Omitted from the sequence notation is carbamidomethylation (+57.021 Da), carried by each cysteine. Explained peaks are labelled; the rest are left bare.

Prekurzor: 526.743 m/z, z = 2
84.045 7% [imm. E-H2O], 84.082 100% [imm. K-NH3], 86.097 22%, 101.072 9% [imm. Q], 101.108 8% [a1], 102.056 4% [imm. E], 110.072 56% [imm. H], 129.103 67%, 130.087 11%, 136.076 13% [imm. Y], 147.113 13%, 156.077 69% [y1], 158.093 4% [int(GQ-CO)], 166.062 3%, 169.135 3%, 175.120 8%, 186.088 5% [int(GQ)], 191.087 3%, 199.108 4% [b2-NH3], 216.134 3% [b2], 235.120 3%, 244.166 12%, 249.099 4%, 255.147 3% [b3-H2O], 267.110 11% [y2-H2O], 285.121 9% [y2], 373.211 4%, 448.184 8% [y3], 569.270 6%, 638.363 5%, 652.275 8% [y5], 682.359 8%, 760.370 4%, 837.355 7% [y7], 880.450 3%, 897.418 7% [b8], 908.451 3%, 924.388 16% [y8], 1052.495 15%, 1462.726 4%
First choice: KSGQGFYEH
How sure: very strong
Chemical formula: C47H65N13O15 | Share of listed intensity explained: 63% | Protein's organism: Streptomyces rimosus | Observed mass: 1051.471 Da

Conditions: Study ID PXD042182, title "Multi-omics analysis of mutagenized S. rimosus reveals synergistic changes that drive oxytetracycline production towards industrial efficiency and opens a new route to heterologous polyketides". Organism(s): Streptomyces rimosus subsp. rimosus. Experimental condition: material: cells. Digestion enzyme: trypsin. Source instrument: Q Exactive HF. Fragment m/z values are singly charged equivalents where a charge could be assigned, and as recorded otherwise.